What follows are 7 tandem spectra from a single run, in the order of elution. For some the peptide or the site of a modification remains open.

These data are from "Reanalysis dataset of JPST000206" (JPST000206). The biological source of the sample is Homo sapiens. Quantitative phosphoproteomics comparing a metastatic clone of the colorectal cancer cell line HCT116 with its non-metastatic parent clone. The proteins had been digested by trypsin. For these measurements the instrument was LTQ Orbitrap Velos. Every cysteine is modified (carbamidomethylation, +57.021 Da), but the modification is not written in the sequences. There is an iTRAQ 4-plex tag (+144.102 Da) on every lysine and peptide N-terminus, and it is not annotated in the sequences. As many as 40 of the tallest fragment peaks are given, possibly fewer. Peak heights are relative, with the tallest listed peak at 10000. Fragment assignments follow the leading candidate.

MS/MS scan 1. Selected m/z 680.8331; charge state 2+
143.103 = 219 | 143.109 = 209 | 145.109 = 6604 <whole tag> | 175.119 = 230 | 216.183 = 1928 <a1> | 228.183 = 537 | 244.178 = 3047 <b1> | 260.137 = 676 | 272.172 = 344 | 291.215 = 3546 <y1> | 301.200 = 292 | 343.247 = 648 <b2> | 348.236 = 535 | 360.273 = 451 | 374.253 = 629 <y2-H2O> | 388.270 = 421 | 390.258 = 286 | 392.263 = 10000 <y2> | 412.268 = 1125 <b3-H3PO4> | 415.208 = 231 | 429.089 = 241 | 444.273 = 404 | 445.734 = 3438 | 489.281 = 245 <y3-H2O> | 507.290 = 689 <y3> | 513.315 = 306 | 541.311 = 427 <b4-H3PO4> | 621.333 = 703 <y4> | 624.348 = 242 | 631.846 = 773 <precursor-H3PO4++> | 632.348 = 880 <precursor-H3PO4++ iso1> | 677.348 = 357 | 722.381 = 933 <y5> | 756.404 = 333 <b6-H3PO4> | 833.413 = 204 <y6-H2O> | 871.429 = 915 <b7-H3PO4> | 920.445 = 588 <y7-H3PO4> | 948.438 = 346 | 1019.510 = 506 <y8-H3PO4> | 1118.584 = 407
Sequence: VVS[+79.9663]ETNDTK
Certainty: almost certain
Alternative assignments: n/a
Mods: phosphorylation on S3
Calculated monoisotopic mass: 1359.6527 Da
Precursor error: -0.7 ppm
Matched intensity: 77%
Protein match: Keratin, type I cytoskeletal 18 (KRT18, P05783)

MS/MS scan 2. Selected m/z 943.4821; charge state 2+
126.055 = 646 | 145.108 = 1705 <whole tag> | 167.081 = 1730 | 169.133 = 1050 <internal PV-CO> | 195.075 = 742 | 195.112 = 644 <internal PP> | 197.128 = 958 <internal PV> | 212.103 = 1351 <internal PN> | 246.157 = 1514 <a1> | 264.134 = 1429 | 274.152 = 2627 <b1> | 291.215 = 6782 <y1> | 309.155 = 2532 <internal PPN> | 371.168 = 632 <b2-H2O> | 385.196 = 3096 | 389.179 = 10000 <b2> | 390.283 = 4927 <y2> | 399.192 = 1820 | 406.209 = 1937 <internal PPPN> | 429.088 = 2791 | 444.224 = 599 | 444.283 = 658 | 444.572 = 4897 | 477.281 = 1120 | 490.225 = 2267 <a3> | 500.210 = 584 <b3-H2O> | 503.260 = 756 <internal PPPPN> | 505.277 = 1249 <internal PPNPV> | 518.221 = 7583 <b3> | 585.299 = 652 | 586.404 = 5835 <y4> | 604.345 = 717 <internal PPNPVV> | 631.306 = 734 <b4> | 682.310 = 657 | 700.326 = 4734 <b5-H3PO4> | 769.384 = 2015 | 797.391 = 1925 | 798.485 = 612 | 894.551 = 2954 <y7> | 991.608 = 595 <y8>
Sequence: EDEIS[+79.9663]PPPPNPVVK
Certainty: almost certain
Alternative assignments: n/a
Mods: phosphorylation on S5
Calculated monoisotopic mass: 1884.9478 Da
Precursor error: +1.0 ppm
Matched intensity: 72%
Protein match: cAMP-dependent protein kinase type I-alpha regulatory subunit (PRKAR1A, P10644)

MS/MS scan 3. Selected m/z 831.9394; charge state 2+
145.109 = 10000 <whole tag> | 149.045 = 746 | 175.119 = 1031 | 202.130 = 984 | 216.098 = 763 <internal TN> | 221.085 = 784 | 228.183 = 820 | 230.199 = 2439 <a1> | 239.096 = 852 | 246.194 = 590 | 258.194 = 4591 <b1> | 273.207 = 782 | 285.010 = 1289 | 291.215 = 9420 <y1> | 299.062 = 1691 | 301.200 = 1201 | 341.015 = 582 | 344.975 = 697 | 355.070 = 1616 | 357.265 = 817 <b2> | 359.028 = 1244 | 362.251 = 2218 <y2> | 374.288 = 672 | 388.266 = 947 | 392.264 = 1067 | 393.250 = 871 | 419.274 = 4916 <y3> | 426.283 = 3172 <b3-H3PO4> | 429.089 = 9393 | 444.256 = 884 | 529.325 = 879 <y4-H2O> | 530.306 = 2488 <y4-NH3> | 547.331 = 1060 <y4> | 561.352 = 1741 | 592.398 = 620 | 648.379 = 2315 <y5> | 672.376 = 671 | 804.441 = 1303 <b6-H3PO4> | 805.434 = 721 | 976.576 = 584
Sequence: LVS[+79.9663]YTNLTQGAK
Certainty: highly likely
Alternative assignments: n/a
Mods: phosphorylation on S3
Calculated monoisotopic mass: 1661.8633 Da
Precursor error: +0.6 ppm
Matched intensity: 58%
Protein match: Solute carrier family 12 member 4 (SLC12A4, Q9UP95)

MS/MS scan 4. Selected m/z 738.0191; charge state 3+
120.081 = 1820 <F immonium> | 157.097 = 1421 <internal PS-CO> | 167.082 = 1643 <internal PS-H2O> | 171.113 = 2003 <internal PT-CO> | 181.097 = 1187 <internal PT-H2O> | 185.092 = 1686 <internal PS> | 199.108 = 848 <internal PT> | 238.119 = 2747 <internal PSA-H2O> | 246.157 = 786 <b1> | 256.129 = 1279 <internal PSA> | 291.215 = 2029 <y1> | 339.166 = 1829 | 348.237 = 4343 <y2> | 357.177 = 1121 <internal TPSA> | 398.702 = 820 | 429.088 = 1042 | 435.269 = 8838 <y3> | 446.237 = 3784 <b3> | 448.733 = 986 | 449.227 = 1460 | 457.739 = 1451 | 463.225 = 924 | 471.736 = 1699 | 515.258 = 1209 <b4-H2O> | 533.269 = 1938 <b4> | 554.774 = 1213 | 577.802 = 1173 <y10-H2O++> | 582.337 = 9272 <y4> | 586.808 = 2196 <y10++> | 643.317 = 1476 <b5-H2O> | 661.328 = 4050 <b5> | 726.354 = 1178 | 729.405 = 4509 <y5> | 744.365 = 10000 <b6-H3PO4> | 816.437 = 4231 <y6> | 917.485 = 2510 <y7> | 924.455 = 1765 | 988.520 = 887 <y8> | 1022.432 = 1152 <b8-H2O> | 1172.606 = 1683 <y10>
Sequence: TAESQT[+79.9663]PTPSATSFFSGK
Certainty: highly likely
Alternative assignments: n/a
Mods: phosphorylation on T6
Calculated monoisotopic mass: 2211.0340 Da
Precursor error: +0.7 ppm
Matched intensity: 85%
Protein match: Double-stranded RNA-specific adenosine deaminase (ADAR, P55265)

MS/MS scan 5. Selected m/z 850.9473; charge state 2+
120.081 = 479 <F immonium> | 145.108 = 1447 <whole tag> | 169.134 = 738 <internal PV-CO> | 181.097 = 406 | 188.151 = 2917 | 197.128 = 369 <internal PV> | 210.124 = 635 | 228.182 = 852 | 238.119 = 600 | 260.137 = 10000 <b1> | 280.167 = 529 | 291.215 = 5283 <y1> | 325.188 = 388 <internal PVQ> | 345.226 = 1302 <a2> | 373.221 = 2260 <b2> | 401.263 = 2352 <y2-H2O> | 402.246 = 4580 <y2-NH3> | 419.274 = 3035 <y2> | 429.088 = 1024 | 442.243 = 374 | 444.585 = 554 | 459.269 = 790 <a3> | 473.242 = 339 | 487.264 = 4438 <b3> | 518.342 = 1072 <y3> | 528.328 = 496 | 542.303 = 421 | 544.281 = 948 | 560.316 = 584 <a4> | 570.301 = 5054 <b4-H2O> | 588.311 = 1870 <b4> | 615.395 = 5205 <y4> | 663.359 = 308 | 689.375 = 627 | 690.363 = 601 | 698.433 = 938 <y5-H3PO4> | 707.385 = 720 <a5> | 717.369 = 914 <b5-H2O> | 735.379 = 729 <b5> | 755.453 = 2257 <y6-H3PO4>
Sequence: DINTFLGT[+79.9663]PVQK
Certainty: almost certain
Alternative assignments: n/a
Mods: phosphorylation on T8
Calculated monoisotopic mass: 1699.8790 Da
Precursor error: +0.6 ppm
Matched intensity: 83%
Protein match: Proliferation marker protein Ki-67 (MKI67, P46013)

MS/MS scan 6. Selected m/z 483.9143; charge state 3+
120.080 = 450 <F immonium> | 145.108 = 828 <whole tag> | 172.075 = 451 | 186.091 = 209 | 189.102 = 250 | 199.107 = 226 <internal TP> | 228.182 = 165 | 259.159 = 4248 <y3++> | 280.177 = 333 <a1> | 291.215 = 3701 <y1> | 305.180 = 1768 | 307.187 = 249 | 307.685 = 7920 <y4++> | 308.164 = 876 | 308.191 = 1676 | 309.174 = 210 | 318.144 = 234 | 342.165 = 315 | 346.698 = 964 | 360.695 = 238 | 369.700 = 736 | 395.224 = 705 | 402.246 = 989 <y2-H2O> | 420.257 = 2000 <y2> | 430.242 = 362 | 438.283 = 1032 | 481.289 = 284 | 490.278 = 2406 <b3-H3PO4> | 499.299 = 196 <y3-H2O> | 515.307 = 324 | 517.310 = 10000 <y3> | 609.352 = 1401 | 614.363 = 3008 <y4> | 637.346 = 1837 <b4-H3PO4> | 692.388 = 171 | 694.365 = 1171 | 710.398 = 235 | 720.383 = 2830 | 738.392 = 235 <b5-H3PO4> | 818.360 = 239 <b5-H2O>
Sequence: YLS[+79.9663]FTPPEK
Certainty: highly likely
Alternative assignments: n/a
Mods: phosphorylation on S3
Calculated monoisotopic mass: 1448.7196 Da
Precursor error: +1.0 ppm
Matched intensity: 70%
Protein match: Serine/threonine-protein kinase PAK 2 (PAK2, Q13177)

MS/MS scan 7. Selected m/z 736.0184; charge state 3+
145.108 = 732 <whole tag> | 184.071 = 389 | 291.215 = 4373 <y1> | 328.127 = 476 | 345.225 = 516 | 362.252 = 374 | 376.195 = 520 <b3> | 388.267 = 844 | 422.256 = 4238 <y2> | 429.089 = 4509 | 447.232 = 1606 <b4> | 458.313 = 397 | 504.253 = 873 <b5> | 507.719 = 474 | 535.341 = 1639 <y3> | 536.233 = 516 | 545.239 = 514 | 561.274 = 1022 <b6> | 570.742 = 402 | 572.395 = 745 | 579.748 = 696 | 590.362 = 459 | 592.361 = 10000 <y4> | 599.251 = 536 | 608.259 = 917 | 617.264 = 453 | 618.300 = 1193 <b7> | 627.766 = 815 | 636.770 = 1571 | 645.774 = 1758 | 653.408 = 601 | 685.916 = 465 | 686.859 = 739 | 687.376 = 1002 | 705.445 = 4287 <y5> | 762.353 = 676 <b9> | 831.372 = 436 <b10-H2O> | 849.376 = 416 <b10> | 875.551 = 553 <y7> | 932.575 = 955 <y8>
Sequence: SSGAGGGSGSGGS[+79.9663]GSGGLIGLMK
Certainty: more likely than not
Alternative assignments: SSGAGGGSGS[+79.9663]GGSGSGGLIGLMK (less likely); SSGAGGGSGSGGSGS[+79.9663]GGLIGLMK (less likely)
Protein match: E3 ubiquitin-protein ligase CBL (CBL, P22681)